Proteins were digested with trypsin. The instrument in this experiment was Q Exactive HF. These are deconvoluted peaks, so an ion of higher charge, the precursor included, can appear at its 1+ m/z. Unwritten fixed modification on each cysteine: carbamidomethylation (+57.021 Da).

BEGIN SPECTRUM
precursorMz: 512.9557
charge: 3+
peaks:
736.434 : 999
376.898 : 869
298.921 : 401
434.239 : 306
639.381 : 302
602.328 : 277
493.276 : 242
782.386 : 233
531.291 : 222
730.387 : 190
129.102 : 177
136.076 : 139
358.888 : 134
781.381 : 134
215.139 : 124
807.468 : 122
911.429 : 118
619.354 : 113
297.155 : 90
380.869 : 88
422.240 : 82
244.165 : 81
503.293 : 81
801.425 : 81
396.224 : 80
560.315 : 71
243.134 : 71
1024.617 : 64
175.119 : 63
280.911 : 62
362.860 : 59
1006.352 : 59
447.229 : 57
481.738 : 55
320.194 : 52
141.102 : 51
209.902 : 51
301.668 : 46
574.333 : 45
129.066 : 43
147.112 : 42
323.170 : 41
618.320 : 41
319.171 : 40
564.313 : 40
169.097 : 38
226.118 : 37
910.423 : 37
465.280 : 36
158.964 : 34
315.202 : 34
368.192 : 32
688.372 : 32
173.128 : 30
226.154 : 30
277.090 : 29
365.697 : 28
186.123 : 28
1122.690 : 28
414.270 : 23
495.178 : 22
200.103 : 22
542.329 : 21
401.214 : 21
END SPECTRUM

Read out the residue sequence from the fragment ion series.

With m/z 512.9557 and charge 3+, the precursor has a neutral mass of 1535.845 Da.

With water plus a proton (19.018) as the starting point, the y ladder from the C-terminus reads:
y1 147.112: +128.094 = K
y2 244.165: +97.053 = P
y3 315.202: +71.037 = A
y4 414.270: +99.068 = V
y5 542.329: +128.059 = Q
y6 639.381: +97.052 = P
y7 736.434: +97.053 = P
y8 807.468: +71.034 = A
From the final y ion to the full peptide (MH+): 729.38 = residues left unassigned

Reading from the N-terminal end, the b series starts at a proton (1.007):
b 434.239: +433.232 = residues left unassigned
b 531.291: +97.052 = P
b 602.328: +71.037 = A
b 730.387: +128.059 = Q
b 801.425: +71.038 = A

Result: <gap 433.232>PAQAPPQVAPK, incomplete where a mass is shown.

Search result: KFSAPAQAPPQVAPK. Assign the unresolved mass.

433.232 Da is KFSA, whose residues add up to 433.233.
Its calculated mass is 1535.846 Da, and the precursor gives 1535.845.

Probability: 99%
Peak annotations: y1-H2O = 129.102, y1 = 147.112, y2-H2O = 226.154, y2 = 244.165, PAQ internal = 297.155, b6^2 = 301.668, y3 = 315.202, y6^2 = 320.194, PPQ internal = 323.170, b7^2 = 365.697, APAQ internal = 368.192, PQVA internal = 396.224, b8^2 = 401.214, y4 = 414.270, PPQV internal = 422.240, b4 = 434.239, PPQVA internal = 493.276, a5 = 503.293, b5 = 531.291, y5 = 542.329, a6 = 574.333, b6 = 602.328, y6 = 639.381, b7 = 730.387, y7 = 736.434, b8 = 801.425, y8 = 807.468